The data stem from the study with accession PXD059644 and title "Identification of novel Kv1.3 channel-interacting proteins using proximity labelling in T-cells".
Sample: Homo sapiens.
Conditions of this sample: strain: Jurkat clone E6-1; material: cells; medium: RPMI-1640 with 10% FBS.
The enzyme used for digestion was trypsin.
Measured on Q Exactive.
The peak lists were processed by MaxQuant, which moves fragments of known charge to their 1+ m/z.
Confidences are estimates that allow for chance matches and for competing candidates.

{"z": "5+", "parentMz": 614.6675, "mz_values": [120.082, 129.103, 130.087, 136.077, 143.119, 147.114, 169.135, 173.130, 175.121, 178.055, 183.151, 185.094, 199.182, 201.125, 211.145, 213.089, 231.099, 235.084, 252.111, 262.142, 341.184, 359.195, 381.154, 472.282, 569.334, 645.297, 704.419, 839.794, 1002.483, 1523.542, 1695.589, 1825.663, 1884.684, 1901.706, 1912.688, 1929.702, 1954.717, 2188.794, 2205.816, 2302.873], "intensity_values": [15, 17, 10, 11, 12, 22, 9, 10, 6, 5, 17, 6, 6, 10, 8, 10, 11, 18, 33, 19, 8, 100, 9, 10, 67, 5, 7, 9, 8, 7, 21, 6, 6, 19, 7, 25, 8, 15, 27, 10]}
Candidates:
#1 NHETDGGSAHGDDDDDGPHFEPVVPLPDK [highly likely, 90%]
Modified residues: none | Share of listed intensity explained: 81% | Backbone bonds with an ion: 12 of 28 | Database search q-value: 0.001 | Stretches of unproven order: N1-H2, T4-D15, D16-G17, P18-H19, F20-E21
Interpreted peaks: imm F = 120.082 | y1-H2O = 129.103 | y1-NH3 = 130.087 | y1 = 147.114 | int(PL-CO) = 183.151 | int(PD-CO) = 185.094 | int(PL) = 211.145 | int(PD) = 213.089 | int(ET) = 231.099 | b2-NH3 = 235.084 | b2 = 252.111 | y2 = 262.142 | y3-H2O = 341.184 | y3 = 359.195 | b3 = 381.154 | y4 = 472.282 | y5 = 569.334 | b15 = 1523.542 | b17 = 1695.589 | a19 = 1901.706 | b19-NH3 = 1912.688 | b19 = 1929.702 | b21-NH3 = 2188.794 | b21 = 2205.816 | b22 = 2302.873